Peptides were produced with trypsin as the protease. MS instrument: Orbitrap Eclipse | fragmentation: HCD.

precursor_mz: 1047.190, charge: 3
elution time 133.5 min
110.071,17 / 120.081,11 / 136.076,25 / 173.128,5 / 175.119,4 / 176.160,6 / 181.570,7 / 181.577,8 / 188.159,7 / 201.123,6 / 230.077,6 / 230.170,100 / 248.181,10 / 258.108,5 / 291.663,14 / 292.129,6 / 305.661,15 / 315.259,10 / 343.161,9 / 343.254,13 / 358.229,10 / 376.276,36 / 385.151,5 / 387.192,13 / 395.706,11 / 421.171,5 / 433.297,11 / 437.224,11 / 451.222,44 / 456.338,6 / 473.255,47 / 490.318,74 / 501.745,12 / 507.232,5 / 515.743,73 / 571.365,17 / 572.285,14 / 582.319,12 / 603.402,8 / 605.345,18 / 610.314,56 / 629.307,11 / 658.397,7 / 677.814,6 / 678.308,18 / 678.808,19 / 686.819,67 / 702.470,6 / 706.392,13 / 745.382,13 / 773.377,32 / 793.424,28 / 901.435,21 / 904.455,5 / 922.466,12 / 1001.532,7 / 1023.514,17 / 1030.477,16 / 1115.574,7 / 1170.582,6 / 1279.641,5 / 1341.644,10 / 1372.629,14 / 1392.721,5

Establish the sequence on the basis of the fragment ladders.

The precursor ion (m/z 1047.190, charge 3+) has a neutral mass of 3138.548 Da.

y series | from C-terminus | start H2O + H+ (19.018):
y1 376.276: +357.258 = K(+229.16)
y2 433.297: +57.021 = G
y3 490.318: +57.021 = G
y4 605.345: +115.027 = D
y5 706.392: +101.047 = T
y6 793.424: +87.032 = S
y7 922.466: +129.042 = E
y8 1023.514: +101.048 = T
y9 1170.582: +147.068 = F
y11 1341.644: +171.062 = a gap that fits G + N (order open)
Taking the last y ion from MH+ leaves 1797.91 = a gap, left open

b-ion series, N-terminus onward, starting at 1.007 (a proton):
b1 358.229: +357.222 = Q with the terminal +229.16
b2 473.255: +115.026 = a mass that would fit D
b3 610.314: +137.059 = H
b4 773.377: +163.063 = Y
b5 901.435: +128.058 = Q
b6 1030.477: +129.042 = E
b? 1372.629: +342.152 = a gap, left open

Between the cleavages of b 1372.629 and y 1341.644, by the precursor mass: 426.29 = a gap, left open

Reading, N- to C-terminus: [+229.1629]-Q[gap 115.026]HYQE[gap 342.152][gap 426.29][gap 171.062]FTESTDGGK[+229.1629] (unresolved stretches are given as masses).

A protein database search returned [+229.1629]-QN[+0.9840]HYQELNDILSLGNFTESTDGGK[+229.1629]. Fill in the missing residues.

The gap of 115.026 is N[+0.9840], calculated 115.027.
The gap of 342.152 is LND, calculated 342.154.
The gap of 426.29 is ILSL, calculated 426.284.
The gap of 171.062 is GN, calculated 171.064.
The whole peptide comes to 3138.551 Da, against 3138.548 measured.

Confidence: near certain
Annotation:
376.276,y1
433.297,y2
490.318,y3
605.345,y4
706.392,y5
793.424,y6
922.466,y7
1023.514,y8
1170.582,y9
1341.644,y11
358.229,b1
473.255,b2
610.314,b3
305.661,b3^2
773.377,b4
387.192,b4^2
901.435,b5
451.222,b5^2
1030.477,b6
515.743,b6^2
572.285,b7^2
629.307,b8^2
1372.629,b9
686.819,b9^2
904.455,y7-18
507.232,b6-17^2
677.814,b9-18^2
678.308,b9-17^2
582.319,a3
745.382,a4
173.128,int. LS-28
201.123,int. LS
230.077,int. ND
258.108,int. QE
292.129,int. YQ
343.161,int. LND
421.171,int. YQE
110.071,immonium H
120.081,immonium F
136.076,immonium Y
230.170,intact tag
678.808,b9-17^2+i